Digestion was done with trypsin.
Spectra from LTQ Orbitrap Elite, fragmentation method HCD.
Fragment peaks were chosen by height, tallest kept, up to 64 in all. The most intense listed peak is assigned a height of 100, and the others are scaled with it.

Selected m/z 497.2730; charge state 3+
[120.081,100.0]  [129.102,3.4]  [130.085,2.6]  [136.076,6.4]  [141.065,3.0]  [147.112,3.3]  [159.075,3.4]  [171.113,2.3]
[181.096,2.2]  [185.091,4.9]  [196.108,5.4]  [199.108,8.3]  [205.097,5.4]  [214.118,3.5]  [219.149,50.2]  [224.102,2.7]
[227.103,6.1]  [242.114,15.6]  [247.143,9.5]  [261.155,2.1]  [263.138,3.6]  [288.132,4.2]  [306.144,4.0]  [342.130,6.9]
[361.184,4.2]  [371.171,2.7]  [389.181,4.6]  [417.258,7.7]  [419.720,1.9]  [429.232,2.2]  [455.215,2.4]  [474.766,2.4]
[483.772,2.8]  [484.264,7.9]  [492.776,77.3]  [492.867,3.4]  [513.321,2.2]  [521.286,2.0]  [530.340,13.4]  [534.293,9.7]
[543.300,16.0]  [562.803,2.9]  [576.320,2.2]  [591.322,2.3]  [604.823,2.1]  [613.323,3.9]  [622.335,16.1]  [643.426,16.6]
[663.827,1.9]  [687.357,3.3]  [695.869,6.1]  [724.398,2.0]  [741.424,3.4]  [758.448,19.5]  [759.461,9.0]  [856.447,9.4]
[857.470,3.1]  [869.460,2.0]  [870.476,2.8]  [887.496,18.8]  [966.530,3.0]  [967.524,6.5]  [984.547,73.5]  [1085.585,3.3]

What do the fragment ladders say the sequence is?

The precursor sits at m/z 497.2730 with charge 3+, so the neutral mass is 1488.797 Da.

From the C-terminus, the y series, with water plus one proton (19.018) as its origin:
y1 147.112: +128.094 = K
y2 261.155: +114.043 = N
y3 417.258: +156.103 = R
y4 530.340: +113.082 = L/I
y5 643.426: +113.086 = L/I
y6 758.448: +115.022 = D
y7 887.496: +129.048 = E
y8 984.547: +97.051 = P
y9 1085.585: +101.038 = T
Whole peptide (MH+) minus the last y ion: 404.22 = an open gap

The steps fix [gap 404.22]TPEDLLRNK, where a mass stands for residues that they leave open. Read L as L or I.

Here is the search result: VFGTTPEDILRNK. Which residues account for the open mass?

- VFGT: calculated 404.206, observed 404.22
Whole peptide: calculated 1488.794 Da, measured 1488.797.

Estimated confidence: near certain
Interpreted peaks:
147.112: y(1)
261.155: y(2)
417.258: y(3)
530.340: y(4)
643.426: y(5)
758.448: y(6)
887.496: y(7)
984.547: y(8)
492.776: y(8)(2+)
1085.585: y(9)
543.300: y(9)(2+)
622.335: y(11)(2+)
695.869: y(12)(2+)
247.143: b(2)
129.102: y(1)-18
130.085: y(1)-17
741.424: y(6)-17
966.530: y(8)-18
967.524: y(8)-17
483.772: y(8)-18(2+)
484.264: y(8)-17(2+)
534.293: y(9)-18(2+)
687.357: y(12)-17(2+)
219.149: a(2)
141.065: int. GT-18
159.075: int. GT
171.113: int. TP-28
181.096: int. TP-18
199.108: int. TP
205.097: int. FG
227.103: int. PE
288.132: int. FGT-18
306.144: int. FGT
342.130: int. PED
455.215: int. PEDI
724.398: int. PEDILR
120.081: F immonium